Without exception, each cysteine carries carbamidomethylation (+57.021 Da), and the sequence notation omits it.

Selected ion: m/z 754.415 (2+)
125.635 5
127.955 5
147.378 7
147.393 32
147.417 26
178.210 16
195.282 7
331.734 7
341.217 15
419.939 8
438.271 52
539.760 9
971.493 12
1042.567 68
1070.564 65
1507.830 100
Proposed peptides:
1. RSATAPSSVNVPPPK, probability 60%
2. anything else, probability 40%
Measured neutral mass: 1506.815 Da
Peak labels: 341.217: y3+, 438.271: y4+, 971.493: b10+, 1042.567: a11+, 1070.564: b11+, 1507.830: parent+

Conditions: Species listed for the study: Spodoptera frugiperda and Trichoplusia ni. Sample conditions: strain: High Five; material: cells; extract: tryptic peptides, high pH reversed-phase prefractionated; method: MaxQuant Andromeda peak list, HCD FTMS. Peptides were generated by digestion with trypsin. Multiply charged fragments may be listed at their singly charged m/z, since the data were charge-deconvoluted.